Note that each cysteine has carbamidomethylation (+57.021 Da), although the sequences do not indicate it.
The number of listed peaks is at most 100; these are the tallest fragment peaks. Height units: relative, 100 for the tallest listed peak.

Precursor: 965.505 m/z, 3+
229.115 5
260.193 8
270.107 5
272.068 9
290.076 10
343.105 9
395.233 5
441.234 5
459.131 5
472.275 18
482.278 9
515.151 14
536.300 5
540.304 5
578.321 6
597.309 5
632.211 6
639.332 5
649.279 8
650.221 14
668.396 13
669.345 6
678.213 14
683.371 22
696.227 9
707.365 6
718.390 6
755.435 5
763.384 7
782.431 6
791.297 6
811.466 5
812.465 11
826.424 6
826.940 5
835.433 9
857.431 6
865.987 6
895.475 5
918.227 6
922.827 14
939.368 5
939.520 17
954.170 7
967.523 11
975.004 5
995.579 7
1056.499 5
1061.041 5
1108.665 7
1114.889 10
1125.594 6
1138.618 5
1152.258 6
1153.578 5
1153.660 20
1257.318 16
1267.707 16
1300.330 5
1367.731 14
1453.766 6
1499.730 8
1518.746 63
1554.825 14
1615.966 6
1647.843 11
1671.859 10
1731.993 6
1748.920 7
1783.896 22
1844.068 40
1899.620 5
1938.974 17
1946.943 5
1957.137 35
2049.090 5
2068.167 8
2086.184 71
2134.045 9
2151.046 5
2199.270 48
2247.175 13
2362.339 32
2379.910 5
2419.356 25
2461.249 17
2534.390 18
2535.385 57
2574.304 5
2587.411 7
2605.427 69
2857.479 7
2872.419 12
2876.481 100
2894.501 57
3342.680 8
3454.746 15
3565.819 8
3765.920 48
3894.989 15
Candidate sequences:
1) ECAN(+0.98)GYLELLDHVLLTLQKPNPDLK, 98%
Calculated monoisotopic mass: 2893.4895 Da | Matched intensity: 43% | Cleavages seen: 16 of 24 | From protein: Talin-1 (Tln1, P26039) | Position in protein: 2242-2266 | Species: Mus musculus
Fragment annotation: 260.193 = y(2), 272.068 = b(2)-18, 290.076 = b(2), 343.105 = b(3)-18, 472.275 = y(4), 515.151 = b(5)-18, 678.213 = b(6)-18, 683.371 = y(6), 696.227 = b(6), 791.297 = b(7)-18, 811.466 = y(7), 865.987 = y(15)^2+, 939.520 = y(8), 1153.660 = y(10), 1267.707 = y(22)^2+, 1615.966 = y(14), 1844.068 = y(16), 1938.974 = b(17)-17, 1957.137 = y(17), 2068.167 = y(18)-18, 2086.184 = y(18), 2199.270 = y(19), 2362.339 = y(20), 2419.356 = y(21), 2534.390 = y(22), 2587.411 = y(23)-18, 2605.427 = y(23), 2894.501 = precursor

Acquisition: The sample was taken from Mus musculus. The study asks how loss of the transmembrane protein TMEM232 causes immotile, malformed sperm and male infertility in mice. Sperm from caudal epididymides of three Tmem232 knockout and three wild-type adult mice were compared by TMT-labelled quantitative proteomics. Experimental condition: material: sperm from caudal epididymis; time: 8 weeks old; multiplexed genotypes: Tmem232 knockout and wild type. Digestion was done with trypsin. Mass spectrometer used: timsTOF Pro. Note that fragments of known charge are reported as if singly charged.